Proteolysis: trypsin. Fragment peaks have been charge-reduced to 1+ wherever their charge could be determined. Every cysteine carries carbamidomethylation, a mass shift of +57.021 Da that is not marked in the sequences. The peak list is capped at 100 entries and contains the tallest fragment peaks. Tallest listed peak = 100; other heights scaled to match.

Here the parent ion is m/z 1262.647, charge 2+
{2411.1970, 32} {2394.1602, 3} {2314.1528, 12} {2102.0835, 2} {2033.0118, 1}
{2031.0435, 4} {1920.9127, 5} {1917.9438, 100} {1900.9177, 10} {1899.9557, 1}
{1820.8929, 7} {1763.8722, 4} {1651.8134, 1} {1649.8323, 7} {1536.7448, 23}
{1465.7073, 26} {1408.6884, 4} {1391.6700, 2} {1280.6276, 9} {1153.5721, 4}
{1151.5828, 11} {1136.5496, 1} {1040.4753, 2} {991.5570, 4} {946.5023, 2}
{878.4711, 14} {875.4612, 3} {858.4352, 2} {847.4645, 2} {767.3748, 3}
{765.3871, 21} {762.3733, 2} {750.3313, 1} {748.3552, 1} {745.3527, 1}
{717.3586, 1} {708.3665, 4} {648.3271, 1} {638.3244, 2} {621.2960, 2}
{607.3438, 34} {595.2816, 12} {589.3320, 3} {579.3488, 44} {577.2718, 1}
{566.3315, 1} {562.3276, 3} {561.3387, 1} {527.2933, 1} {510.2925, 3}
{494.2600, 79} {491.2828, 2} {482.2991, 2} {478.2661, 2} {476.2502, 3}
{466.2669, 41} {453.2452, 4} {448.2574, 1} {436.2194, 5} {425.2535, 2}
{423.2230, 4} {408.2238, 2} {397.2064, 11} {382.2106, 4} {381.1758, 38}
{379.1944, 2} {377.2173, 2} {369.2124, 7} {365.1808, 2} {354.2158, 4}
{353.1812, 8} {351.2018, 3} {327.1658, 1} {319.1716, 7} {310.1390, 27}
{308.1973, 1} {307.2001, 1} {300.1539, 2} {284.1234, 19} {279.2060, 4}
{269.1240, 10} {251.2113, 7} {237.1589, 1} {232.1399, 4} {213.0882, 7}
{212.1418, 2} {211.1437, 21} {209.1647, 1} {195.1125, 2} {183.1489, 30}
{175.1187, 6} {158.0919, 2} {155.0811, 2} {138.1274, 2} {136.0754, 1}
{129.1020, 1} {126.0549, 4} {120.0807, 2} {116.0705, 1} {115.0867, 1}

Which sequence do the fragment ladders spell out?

The precursor ion at m/z 1262.647 carries charge 2+, so its neutral mass is 2523.279 Da.

Starting from water plus a proton (19.018), the y series reads from the C-terminus:
y1 175.1187: +156.1009 = R
y2 232.1399: +57.0212 = G
y3 319.1716: +87.0317 = S
y5 595.2816: +276.1100 = a mass that would fit E + F
y6 708.3665: +113.0849 = L/I
y7 765.3871: +57.0206 = G
y8 878.4711: +113.0840 = L/I
y9 991.5570: +113.0859 = L/I
y10 1151.5828: +160.0258 = C(+57.02)
y11 1280.6276: +129.0448 = E
y12 1408.6884: +128.0608 = Q
y13 1465.7073: +57.0189 = G
y14 1536.7448: +71.0375 = A
y15 1649.8323: +113.0875 = L/I
y16 1763.8722: +114.0399 = N
y17 1820.8929: +57.0207 = G
y18 1917.9438: +97.0509 = P
y19 2031.0435: +113.0997 = L/I
y20 2102.0835: +71.0400 = A
y22 2314.1528: +212.0693 = a mass that would fit D + P
y23 2411.1970: +97.0442 = P
Mass difference, last y ion to MH+: 113.09 = L/I

b ions, from the N-terminus, starting at a proton (1.007):
b2 211.1437: +210.1364 = a mass that would fit L/I + P
b3 308.1973: +97.0536 = P
b4 423.2230: +115.0257 = D
b5 494.2600: +71.0370 = A
b6 607.3438: +113.0838 = L/I
b? 875.4612: +268.1174 = a mass that would fit H + M

Putting the steps together: LPPDALPGNLAGQECLLGL[276.1100]SGR. This is not a full sequence. Mass does not tell L from I, so L stands for either.

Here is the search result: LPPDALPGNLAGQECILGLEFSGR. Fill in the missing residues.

EF accounts for the 276.1100 gap (calc. 276.111).
Calculated mass 2523.279 Da; observed 2523.279 Da.

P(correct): 99%
Marked peaks:
  175.1187 y1
  232.1399 y2
  319.1716 y3
  595.2816 y5
  708.3665 y6
  765.3871 y7
  878.4711 y8
  991.5570 y9
  1151.5828 y10
  1280.6276 y11
  1408.6884 y12
  1465.7073 y13
  1536.7448 y14
  1649.8323 y15
  1763.8722 y16
  1820.8929 y17
  1917.9438 y18
  2031.0435 y19
  2102.0835 y20
  2314.1528 y22
  2411.1970 y23
  211.1437 b2
  308.1973 b3
  423.2230 b4
  494.2600 b5
  607.3438 b6
  875.4612 b9
  158.0919 y1-NH3
  577.2718 y5-H2O
  748.3552 y7-NH3
  1391.6700 y12-NH3
  1900.9177 y18-NH3
  2394.1602 y23-NH3
  476.2502 b5-H2O
  589.3320 b6-H2O
  858.4352 b9-NH3
  183.1489 a2
  466.2669 a5
  579.3488 a6
  847.4645 a9
  155.0811 int. PG
  195.1125 int. PP
  213.0882 int. PD
  269.1240 int. PGN
  284.1234 int. PDA
  300.1539 int. DAL
  310.1390 int. PPD
  381.1758 int. PPDA
  382.2106 int. LPGN
  397.2064 int. PDAL
  453.2452 int. PGNLA
  120.0807 imm F